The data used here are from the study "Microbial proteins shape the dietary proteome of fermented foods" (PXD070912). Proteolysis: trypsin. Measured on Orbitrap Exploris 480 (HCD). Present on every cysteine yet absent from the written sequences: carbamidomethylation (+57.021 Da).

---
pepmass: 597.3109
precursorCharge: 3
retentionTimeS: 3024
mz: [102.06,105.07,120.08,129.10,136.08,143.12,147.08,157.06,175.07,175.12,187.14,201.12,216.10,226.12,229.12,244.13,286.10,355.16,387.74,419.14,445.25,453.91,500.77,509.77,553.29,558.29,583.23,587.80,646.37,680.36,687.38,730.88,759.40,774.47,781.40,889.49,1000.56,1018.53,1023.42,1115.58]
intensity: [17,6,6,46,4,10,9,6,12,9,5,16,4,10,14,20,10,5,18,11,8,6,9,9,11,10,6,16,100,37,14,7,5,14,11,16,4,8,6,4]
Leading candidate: VETTPFDGQKPGTSGLR
How sure: highly likely
Formula: C77H124N22O27
Matched intensity: 28%
Residues whose order the peaks leave open: V1-E2, P5-F6, G8-K10, P11-L16
Matched peaks: 175.12 [y1] | 687.38 [y7] | 1000.56 [y10] | 1115.58 [y11] | 558.29 [y11++] | 680.36 [y13++] | 730.88 [y14++] | 781.40 [y15++] | 229.12 [b2] | 201.12 [a2] | 102.06 [immonium E] | 120.08 [immonium F]